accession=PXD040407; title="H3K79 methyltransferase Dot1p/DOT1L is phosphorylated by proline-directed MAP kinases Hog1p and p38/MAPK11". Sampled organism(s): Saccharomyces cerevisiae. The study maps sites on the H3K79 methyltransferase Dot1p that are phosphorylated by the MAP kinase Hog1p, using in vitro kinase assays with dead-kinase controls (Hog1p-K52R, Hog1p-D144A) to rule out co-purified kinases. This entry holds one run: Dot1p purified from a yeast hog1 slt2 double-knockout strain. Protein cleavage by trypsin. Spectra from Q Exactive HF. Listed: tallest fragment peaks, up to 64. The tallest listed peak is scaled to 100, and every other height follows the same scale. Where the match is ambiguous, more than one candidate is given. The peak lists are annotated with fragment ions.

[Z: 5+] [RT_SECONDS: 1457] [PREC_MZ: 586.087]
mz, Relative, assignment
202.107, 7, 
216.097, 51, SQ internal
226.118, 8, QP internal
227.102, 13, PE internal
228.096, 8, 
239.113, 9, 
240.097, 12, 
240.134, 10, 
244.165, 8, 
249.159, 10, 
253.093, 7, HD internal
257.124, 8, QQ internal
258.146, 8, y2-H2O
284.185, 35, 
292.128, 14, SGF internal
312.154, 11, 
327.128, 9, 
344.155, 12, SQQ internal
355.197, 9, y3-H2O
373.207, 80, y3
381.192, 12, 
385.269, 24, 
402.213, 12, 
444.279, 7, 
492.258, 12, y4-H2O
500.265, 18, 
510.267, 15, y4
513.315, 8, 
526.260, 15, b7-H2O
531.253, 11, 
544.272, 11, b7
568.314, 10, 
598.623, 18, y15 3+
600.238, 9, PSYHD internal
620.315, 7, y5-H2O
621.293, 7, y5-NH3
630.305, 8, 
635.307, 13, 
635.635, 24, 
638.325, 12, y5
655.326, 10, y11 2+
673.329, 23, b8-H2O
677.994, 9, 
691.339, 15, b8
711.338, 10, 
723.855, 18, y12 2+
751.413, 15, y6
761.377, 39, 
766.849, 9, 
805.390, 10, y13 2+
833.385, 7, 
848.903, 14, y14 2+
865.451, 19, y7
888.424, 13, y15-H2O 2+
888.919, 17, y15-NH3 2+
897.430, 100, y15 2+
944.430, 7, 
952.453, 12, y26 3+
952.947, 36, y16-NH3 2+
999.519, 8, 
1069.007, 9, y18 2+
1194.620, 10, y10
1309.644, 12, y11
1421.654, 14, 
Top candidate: AAVGTSGFVSQQPSYHDSNKNIQHPEK
Match confidence: confident
PTMs: none; Elemental formula: C126H192N38O43; Backbone bonds with an ion: 15 of 26; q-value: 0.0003; Protein match: Protein HBT1 (HBT1, Q07653); Organism: Saccharomyces cerevisiae; Neutral mass: 2925.399 Da; Stretches of unproven order: A2-G7, S10-Q12, S18-K20, P25-K27